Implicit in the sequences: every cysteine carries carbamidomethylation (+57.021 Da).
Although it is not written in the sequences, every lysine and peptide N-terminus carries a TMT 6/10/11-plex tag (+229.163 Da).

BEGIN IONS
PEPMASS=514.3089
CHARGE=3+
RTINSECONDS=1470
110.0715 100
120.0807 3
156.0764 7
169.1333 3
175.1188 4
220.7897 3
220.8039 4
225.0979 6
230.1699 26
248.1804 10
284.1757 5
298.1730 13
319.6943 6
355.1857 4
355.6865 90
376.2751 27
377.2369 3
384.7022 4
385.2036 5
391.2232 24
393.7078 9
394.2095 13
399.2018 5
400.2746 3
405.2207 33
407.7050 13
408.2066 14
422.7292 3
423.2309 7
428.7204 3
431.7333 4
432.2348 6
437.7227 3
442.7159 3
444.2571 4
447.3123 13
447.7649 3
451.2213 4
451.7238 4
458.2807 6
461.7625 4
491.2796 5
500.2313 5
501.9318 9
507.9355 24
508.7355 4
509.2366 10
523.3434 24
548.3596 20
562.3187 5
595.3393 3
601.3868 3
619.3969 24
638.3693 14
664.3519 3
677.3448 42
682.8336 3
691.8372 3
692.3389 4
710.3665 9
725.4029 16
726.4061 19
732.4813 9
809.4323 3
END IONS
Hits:
1. Q[+0.9840]VHDVIATAK	very strong
Elemental formula: C63[13C]8H119N15[15N]2O20
Theoretical neutral mass: 1539.9026 Da
Precursor mass error: +1.4 ppm
Share of listed intensity explained: 50%
Bonds covered: 8 of 9
Measured neutral mass: 1539.905 Da
Assignments:
- y1+, 376.2751
- y2+, 447.3123
- y3+, 548.3596
- y4+, 619.3969
- y5+, 732.4813
- b2+, 458.2807
- b3+, 595.3393
- b3++, 298.1730
- b4+, 710.3665
- b4++, 355.6865
- b5+, 809.4323
- b5++, 405.2207
- b6++, 461.7625
- y4-H2O+, 601.3868
- imm H, 110.0715
- whole tag, 230.1699

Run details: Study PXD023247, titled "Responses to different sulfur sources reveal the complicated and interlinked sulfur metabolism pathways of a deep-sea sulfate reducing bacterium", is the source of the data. This one is from Oceanidesulfovibrio marinus. Conditions of this sample: run type: fraction series; strain: CS1; material: cells. Digestion of the proteins employed trypsin. Instrument = Q Exactive Plus; fragmentation = HCD.